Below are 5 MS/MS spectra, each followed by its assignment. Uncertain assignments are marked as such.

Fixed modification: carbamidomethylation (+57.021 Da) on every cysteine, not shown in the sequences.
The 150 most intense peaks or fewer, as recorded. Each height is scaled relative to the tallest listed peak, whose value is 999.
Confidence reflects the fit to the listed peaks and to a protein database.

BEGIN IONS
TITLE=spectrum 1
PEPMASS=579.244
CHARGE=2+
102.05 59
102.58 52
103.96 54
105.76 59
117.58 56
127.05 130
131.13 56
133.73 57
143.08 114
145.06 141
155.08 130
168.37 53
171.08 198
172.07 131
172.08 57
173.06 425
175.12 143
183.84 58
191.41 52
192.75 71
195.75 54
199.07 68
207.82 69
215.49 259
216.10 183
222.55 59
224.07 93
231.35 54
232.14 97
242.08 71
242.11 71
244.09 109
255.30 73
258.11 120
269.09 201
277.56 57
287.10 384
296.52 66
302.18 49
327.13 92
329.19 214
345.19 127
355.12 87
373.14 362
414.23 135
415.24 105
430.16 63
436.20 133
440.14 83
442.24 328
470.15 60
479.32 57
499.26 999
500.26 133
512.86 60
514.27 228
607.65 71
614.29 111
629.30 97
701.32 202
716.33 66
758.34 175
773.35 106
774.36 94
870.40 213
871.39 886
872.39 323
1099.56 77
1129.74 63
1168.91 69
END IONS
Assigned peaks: 143.08 [internal P[+15.9949]G-CO], 145.06 [a2], 155.08 [internal GP], 171.08 [internal P[+15.9949]G], 172.07 [internal GN], 172.08 [internal P[+15.9949]G+i], 173.06 [b2], 175.12 [y1], 232.14 [y2], 258.11 [internal P[+15.9949]GS], 269.09 [b3-H2O], 287.10 [b3], 345.19 [y3], 373.14 [internal P[+15.9949]GSD], 430.16 [internal P[+15.9949]GSDG], 436.20 [y9^2], 440.14 [b5-NH3], 442.24 [y4], 499.26 [y5], 500.26 [y5+i], 614.29 [y6], 701.32 [y7], 758.34 [y8], 871.39 [y9], 872.39 [y9+i]
Putative peptide: DGNP[+15.9949]GSDGPP[+15.9949]GR
Estimated confidence: 70%
Competing matches: none found

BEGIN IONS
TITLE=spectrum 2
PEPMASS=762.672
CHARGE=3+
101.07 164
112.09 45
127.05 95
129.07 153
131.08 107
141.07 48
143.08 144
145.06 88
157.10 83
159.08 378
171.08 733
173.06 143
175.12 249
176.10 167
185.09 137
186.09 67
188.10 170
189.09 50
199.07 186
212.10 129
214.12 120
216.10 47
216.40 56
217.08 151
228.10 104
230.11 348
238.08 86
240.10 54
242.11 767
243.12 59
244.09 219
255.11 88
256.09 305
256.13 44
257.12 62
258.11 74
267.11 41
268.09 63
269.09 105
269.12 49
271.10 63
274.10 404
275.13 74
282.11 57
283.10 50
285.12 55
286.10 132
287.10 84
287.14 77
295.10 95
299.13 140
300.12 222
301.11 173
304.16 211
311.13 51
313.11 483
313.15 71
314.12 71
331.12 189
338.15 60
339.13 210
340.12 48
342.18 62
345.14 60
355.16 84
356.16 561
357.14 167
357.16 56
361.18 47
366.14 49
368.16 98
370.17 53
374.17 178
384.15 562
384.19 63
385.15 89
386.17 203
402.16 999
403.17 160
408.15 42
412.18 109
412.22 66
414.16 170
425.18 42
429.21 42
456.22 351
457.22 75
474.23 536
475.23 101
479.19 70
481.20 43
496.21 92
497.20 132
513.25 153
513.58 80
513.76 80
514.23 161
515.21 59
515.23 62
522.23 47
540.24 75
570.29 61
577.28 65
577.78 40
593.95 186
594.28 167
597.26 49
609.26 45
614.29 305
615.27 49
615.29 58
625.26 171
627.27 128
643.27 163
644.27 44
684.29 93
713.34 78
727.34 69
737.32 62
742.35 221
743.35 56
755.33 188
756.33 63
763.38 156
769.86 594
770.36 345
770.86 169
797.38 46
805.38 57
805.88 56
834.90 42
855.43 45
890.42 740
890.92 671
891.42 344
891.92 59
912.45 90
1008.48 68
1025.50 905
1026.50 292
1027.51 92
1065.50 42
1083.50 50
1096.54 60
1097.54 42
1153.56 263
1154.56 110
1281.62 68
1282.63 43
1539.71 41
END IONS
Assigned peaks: 101.07 [imm(Q)], 112.09 [imm(R-NH3)], 127.05 [b2-H2O], 145.06 [b2], 175.12 [y1], 230.11 [a3], 240.10 [b3-H2O], 258.11 [b3], 287.14 [y2-NH3], 304.16 [y2], 361.18 [y3], 456.22 [y4-H2O], 457.22 [y4-H2O+i], 474.23 [y4], 475.23 [y4+i], 497.20 [b6-H2O], 515.21 [b6], 614.29 [y12^2]
Putative peptide: GSP[+15.9949]GP[+15.9949]SGTP[+15.9949]GDTGPP[+15.9949]GLQGMP[+15.9949]GER
Estimated confidence: 25%
Competing matches: GSP[+15.9949]GP[+15.9949]SGTP[+15.9949]GDTGPPGLQGM[+15.9949]P[+15.9949]GER (prob. 5%)

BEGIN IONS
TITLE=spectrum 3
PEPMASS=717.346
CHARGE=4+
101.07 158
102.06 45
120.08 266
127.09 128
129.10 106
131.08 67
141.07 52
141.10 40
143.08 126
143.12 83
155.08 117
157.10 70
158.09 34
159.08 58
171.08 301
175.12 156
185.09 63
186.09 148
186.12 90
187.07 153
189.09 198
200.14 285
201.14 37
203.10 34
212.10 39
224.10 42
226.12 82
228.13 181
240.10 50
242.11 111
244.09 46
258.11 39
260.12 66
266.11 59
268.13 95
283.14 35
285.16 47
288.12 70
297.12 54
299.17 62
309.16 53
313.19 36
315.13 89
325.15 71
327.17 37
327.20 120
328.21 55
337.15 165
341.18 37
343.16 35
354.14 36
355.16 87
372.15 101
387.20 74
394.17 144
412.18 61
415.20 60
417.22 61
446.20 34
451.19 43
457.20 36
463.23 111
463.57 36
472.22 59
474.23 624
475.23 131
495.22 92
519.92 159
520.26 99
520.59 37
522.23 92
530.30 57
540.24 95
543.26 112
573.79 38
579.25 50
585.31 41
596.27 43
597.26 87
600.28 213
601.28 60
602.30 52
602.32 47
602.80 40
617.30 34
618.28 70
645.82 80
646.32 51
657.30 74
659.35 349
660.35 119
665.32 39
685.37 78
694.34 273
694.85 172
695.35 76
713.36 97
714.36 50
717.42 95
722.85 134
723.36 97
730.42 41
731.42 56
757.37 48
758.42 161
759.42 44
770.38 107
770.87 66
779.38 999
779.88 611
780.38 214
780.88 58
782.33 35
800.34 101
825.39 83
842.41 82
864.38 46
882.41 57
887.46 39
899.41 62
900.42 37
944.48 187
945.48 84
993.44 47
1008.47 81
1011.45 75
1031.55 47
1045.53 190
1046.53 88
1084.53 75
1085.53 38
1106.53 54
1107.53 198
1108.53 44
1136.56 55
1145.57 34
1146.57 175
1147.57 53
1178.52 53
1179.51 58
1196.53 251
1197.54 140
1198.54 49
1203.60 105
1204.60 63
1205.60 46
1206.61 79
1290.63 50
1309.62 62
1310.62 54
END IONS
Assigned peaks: 101.07 [imm(Q)], 102.06 [imm(E)], 120.08 [imm(F)], 127.09 [internal GP-CO], 129.10 [internal VG-CO], 143.08 [internal P[+15.9949]G-CO], 155.08 [internal GP], 157.10 [internal VG], 158.09 [y1-NH3], 159.08 [a2], 171.08 [internal P[+15.9949]G], 175.12 [y1], 185.09 [internal PS], 186.09 [internal QG], 186.12 [internal GK], 187.07 [b2], 203.10 [internal TT], 224.10 [internal GPS-H2O], 226.12 [internal GPA], 240.10 [internal EQ-H2O], 242.11 [internal GPS], 258.11 [internal EQ], 260.12 [internal GTT], 268.13 [internal GPP[+15.9949]], 283.14 [internal QGP], 288.12 [internal TGE], 297.12 [b3-H2O], 299.17 [internal QGL], 315.13 [b3], 325.15 [internal GPP[+15.9949]G], 341.18 [internal GLP[+15.9949]G], 343.16 [internal PSGT], 354.14 [b4-H2O], 355.16 [internal P[+15.9949]GPS], 372.15 [b4], 412.18 [internal EQGP], 415.20 [internal PP[+15.9949]GF], 446.20 [internal P[+15.9949]GFQ], 451.19 [b5-H2O], 457.20 [y4-NH3], 463.23 [y14^3], 463.57 [y14^3+i], 474.23 [y4], 475.23 [y4+i], 519.92 [y16^3], 520.26 [y16^3+i], 520.59 [y16^3+2i], 522.23 [b6-H2O], 540.24 [b6], 543.26 [internal PP[+15.9949]GFQ], 573.79 [y11^2], 579.25 [b7-H2O], 597.26 [b7], 600.28 [internal PP[+15.9949]GFQG], 601.28 [internal PP[+15.9949]GFQG+i], 602.30 [y12^2], 602.32 [y5], 602.80 [y12^2+i], 645.82 [y13^2], 646.32 [y13^2+i], 659.35 [y6], 660.35 [y6+i], 694.34 [y14^2], 694.85 [y14^2+i], 695.35 [y14^2+2i], 722.85 [y15^2], 723.36 [y15^2+i], 757.37 [y23^3], 758.42 [y7], 759.42 [y7+i], 770.38 [y16-H2O^2], 770.87 [y16-H2O^2+i], 779.38 [y16^2], 779.88 [y16^2+i], 780.38 [y16^2+2i], 780.88 [y16^2+3i], 864.38 [b10], 887.46 [y8], 944.48 [y9], 945.48 [y9+i], 993.44 [b11-H2O], 1011.45 [b11], 1045.53 [y10], 1046.53 [y10+i], 1146.57 [y11], 1147.57 [y11+i], 1178.52 [b13-H2O], 1179.51 [b13-NH3], 1196.53 [b13], 1197.54 [b13+i], 1198.54 [b13+2i], 1203.60 [y12], 1204.60 [y12+i], 1205.60 [y12+2i], 1290.63 [y13], 1309.62 [b14], 1310.62 [b14+i]
Putative peptide: GEQGPAGPP[+15.9949]GFQGLP[+15.9949]GPSGTTGEVGKP[+15.9949]GER
Estimated confidence: 70%
Competing matches: none found

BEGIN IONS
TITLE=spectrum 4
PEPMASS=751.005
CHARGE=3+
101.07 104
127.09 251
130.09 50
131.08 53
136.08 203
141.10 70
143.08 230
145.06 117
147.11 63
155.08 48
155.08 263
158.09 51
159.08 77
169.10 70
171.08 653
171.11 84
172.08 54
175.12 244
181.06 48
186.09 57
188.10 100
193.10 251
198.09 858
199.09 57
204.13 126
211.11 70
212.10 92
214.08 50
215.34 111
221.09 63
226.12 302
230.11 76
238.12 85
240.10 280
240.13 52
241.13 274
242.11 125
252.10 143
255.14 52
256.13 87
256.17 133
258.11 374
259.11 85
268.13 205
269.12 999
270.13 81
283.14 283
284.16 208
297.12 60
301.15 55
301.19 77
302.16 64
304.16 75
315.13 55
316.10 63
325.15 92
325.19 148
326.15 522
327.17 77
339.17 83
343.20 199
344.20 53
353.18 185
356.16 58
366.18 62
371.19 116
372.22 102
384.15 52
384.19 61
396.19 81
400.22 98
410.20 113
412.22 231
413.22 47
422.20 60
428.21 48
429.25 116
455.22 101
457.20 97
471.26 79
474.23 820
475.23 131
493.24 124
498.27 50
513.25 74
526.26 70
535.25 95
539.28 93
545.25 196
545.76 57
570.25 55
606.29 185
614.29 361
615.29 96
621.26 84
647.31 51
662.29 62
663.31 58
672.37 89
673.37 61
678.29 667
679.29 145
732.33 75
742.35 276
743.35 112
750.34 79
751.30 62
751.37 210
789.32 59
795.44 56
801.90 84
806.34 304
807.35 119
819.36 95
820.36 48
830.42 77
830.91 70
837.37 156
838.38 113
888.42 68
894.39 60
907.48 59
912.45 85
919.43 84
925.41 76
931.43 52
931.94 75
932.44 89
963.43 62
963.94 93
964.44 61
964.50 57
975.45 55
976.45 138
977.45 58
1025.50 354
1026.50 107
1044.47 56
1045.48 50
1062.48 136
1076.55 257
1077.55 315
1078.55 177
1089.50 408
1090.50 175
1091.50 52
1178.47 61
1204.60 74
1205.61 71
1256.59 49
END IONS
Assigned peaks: 101.07 [a2], 158.09 [y1-NH3], 175.12 [y1], 304.16 [y2], 457.20 [y4-NH3], 474.23 [y4], 475.23 [y4+i], 513.25 [y10-CH4SO^2], 545.25 [y10^2], 545.76 [y10^2+i], 614.29 [y6-CH4SO], 615.29 [y6-CH4SO+i], 621.26 [y5], 678.29 [y6], 679.29 [y6+i], 742.35 [y7-CH4SO], 743.35 [y7-CH4SO+i], 789.32 [y7-NH3], 806.34 [y7], 807.35 [y7+i], 912.45 [y9-CH4SO], 919.43 [y8], 976.45 [y9], 977.45 [y9+i], 1025.50 [y10-CH4SO], 1026.50 [y10-CH4SO+i], 1089.50 [y10], 1090.50 [y10+i], 1091.50 [y10+2i]
Putative peptide: GAAGP[+15.9949]DGPP[+15.9949]GAQGPP[+15.9949]GLQGM[+15.9949]P[+15.9949]GER
Estimated confidence: 10%
Competing matches: GAAGPDGP[+15.9949]P[+15.9949]GAQGPP[+15.9949]GLQGM[+15.9949]P[+15.9949]GER (prob. 10%); GAAGPDGPP[+15.9949]GAQGP[+15.9949]P[+15.9949]GLQGM[+15.9949]P[+15.9949]GER (prob. 10%)

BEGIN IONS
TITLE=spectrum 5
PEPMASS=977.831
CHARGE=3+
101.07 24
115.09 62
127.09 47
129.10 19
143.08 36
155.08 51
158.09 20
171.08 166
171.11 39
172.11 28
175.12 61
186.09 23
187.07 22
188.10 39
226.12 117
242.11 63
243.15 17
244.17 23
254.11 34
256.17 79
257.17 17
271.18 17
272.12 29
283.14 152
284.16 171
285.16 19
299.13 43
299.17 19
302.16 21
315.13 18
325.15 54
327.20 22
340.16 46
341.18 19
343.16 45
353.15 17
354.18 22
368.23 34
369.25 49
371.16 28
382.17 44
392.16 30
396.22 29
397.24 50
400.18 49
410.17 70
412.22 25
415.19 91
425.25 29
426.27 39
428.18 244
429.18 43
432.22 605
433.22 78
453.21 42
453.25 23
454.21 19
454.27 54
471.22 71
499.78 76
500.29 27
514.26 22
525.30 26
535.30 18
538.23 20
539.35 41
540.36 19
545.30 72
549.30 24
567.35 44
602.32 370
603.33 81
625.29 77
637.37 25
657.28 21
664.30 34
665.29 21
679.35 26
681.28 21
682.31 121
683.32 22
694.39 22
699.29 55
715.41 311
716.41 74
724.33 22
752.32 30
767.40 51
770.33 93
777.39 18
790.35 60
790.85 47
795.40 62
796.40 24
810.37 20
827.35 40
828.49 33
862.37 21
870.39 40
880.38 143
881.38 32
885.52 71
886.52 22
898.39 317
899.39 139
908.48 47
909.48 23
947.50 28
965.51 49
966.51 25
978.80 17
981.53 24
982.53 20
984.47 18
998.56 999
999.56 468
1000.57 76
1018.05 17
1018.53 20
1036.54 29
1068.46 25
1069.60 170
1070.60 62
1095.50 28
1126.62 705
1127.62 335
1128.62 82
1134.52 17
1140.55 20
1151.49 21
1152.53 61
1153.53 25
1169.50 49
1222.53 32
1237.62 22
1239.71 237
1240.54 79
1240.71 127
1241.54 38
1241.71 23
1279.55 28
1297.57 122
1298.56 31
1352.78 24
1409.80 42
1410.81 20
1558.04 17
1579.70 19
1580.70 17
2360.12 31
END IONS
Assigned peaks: 101.07 [imm(Q)], 127.09 [a2], 143.08 [internal P[+15.9949]G-CO], 155.08 [b2], 158.09 [y1-NH3], 171.08 [internal P[+15.9949]G], 171.11 [internal GL], 175.12 [y1], 186.09 [internal QG], 187.07 [internal GE], 226.12 [internal PQ], 242.11 [b3], 254.11 [internal P[+15.9949]GT-H2O], 272.12 [internal P[+15.9949]GT], 283.14 [internal GPQ], 284.16 [internal P[+15.9949]GI], 285.16 [internal P[+15.9949]GI+i], 299.13 [b4], 299.17 [internal QGL], 340.16 [internal GPQG], 341.18 [internal GLP[+15.9949]G], 343.16 [internal P[+15.9949]GTA], 354.18 [internal AGPQ], 371.16 [internal PSGE], 396.22 [internal PQGL], 397.24 [internal P[+15.9949]GIL], 400.18 [a5], 410.17 [b5-H2O], 415.19 [y4-NH3], 428.18 [b5], 429.18 [b5+i], 432.22 [y4], 433.22 [y4+i], 454.27 [internal P[+15.9949]GILG], 471.22 [internal P[+15.9949]GTAGA], 499.78 [y10^2], 500.29 [y10^2+i], 535.30 [y11^2], 545.30 [y5], 567.35 [internal P[+15.9949]GILGL], 602.32 [y6], 603.33 [y6+i], 681.28 [b8-H2O], 699.29 [b8], 715.41 [y7], 716.41 [y7+i], 752.32 [b9-H2O], 770.33 [b9], 827.35 [b10], 828.49 [y8], 870.39 [a11], 880.38 [b11-H2O], 881.38 [b11-H2O+i], 885.52 [y9], 886.52 [y9+i], 898.39 [b11], 899.39 [b11+i], 981.53 [y10-NH3], 982.53 [y10-NH3+i], 998.56 [y10], 999.56 [y10+i], 1000.57 [y10+2i], 1068.46 [b13], 1069.60 [y11], 1070.60 [y11+i], 1126.62 [y12], 1127.62 [y12+i], 1128.62 [y12+2i], 1151.49 [b14-H2O], 1169.50 [b14], 1222.53 [b15-H2O], 1239.71 [y13], 1240.54 [b15], 1240.71 [y13+i], 1241.54 [b15+i], 1241.71 [y13+2i], 1279.55 [b16-H2O], 1297.57 [b16], 1298.56 [b16+i], 1352.78 [y14], 1409.80 [y15], 1410.81 [y15+i], 1579.70 [b19], 1580.70 [b19+i]
Putative peptide: GPSGEP[+15.9949]GTAGAP[+15.9949]GTAGPQGLLGAP[+15.9949]GILGLP[+15.9949]GSR
Estimated confidence: 70%
Competing matches: none found

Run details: The study covers Homo sapiens and Mus musculus. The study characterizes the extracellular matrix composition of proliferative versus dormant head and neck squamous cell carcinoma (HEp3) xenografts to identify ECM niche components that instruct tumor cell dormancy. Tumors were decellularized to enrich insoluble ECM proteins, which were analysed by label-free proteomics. The protease used was trypsin. Instrument used: LTQ Orbitrap Velos.